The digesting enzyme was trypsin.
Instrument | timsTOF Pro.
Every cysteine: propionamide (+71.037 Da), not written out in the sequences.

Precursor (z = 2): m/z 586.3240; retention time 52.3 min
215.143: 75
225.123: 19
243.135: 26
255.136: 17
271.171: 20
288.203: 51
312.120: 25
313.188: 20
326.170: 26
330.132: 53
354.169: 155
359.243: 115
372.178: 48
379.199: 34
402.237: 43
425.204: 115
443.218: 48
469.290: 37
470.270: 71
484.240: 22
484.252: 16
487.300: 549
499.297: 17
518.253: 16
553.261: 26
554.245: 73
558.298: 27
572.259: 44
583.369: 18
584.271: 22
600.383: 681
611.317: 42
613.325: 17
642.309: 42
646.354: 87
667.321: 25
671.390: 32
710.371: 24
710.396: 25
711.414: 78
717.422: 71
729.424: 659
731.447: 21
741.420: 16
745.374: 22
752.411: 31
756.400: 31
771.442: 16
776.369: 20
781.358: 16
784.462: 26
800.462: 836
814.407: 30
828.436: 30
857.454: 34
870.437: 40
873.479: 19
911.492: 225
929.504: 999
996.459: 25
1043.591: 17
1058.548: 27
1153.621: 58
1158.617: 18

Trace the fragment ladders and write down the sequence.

For the precursor at m/z 586.3240 in charge state 2+, the neutral mass is 1170.633 Da.

y ladder from the C-terminus, baseline water + proton = 19.018:
y2 288.203: +269.185 = a gap that could be L/I + R
y3 359.243: +71.040 = A
y4 487.300: +128.057 = Q
y5 600.383: +113.083 = L/I
y6 729.424: +129.041 = E
y7 800.462: +71.038 = A
y8 929.504: +129.042 = E
Last y ion to MH+: 242.14 = a gap that could be E + L/I, or K + N

b series | from N-terminus | start H+ (1.007):
b2 243.135: +242.128 = a gap that could be E + L/I, or K + N
b3 372.178: +129.043 = E
b4 443.218: +71.040 = A
b5 572.259: +129.041 = E

Result: {242.128}EAELQA{269.185}, incomplete where a mass is shown. L is written for L/I.

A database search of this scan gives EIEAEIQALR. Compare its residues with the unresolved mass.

EI accounts for the 242.128 gap (calc. 242.127).
LR accounts for the 269.185 gap (calc. 269.185).
Whole peptide: calculated 1170.624 Da, measured 1170.633.

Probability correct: 0.99
Peak labels:
  215.14 a2
  225.12 b2-H2O
  243.14 b2
  271.17 y2-NH3
  288.20 y2
  312.12 internal EAE-H2O
  313.19 internal IQA
  330.13 internal EAE
  354.17 b3-H2O
  359.24 y3
  372.18 b3
  425.20 b4-H2O
  443.22 b4
  469.29 y4-H2O
  470.27 y4-NH3
  487.30 y4
  554.25 b5-H2O
  572.26 b5
  600.38 y5
  667.32 b6-H2O
  711.41 y6-H2O
  729.42 y6
  800.46 y7
  911.49 y8-H2O
  929.50 y8